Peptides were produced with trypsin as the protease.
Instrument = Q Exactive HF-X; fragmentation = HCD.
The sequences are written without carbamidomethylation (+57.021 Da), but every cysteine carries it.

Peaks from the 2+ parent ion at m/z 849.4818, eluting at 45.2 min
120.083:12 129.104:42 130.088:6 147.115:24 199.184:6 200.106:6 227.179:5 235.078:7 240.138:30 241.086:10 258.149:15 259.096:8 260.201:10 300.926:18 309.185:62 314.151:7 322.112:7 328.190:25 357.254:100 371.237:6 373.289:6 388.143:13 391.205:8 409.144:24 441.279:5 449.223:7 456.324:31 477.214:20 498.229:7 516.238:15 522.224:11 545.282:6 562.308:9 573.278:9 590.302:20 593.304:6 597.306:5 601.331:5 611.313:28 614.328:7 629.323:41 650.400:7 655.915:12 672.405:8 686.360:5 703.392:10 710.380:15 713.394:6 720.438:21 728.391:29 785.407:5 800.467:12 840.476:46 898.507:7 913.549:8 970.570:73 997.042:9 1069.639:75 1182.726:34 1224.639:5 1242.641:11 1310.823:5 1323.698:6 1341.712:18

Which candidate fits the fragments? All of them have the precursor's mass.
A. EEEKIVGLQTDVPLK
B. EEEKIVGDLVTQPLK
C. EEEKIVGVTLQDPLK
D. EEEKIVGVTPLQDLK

A. b and y ions with a match: 20 for A, 17 for B, 17 for C and 16 for D.

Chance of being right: 0.99
Peak annotations: 129.104 = y1-18; 130.088 = y1-17; 147.115 = y1; 240.138 = int. EK-18; 241.086 = b2-18; 258.149 = int. EK; 259.096 = b2; 260.201 = y2; 357.254 = y3; 371.237 = int. EKI; 388.143 = b3; 456.324 = y4; 498.229 = b4-18; 516.238 = b4; 601.331 = a5; 611.313 = b5-18; 629.323 = b5; 655.915 = y12^2; 672.405 = y6; 710.380 = b6-18; 720.438 = y13^2; 728.391 = b6; 800.467 = y7; 840.476 = parent-18^2; 898.507 = b8; 913.549 = y8; 970.570 = y9; 1069.639 = y10; 1182.726 = y11; 1224.639 = b11-18; 1242.641 = b11; 1310.823 = y12; 1323.698 = b12-18; 1341.712 = b12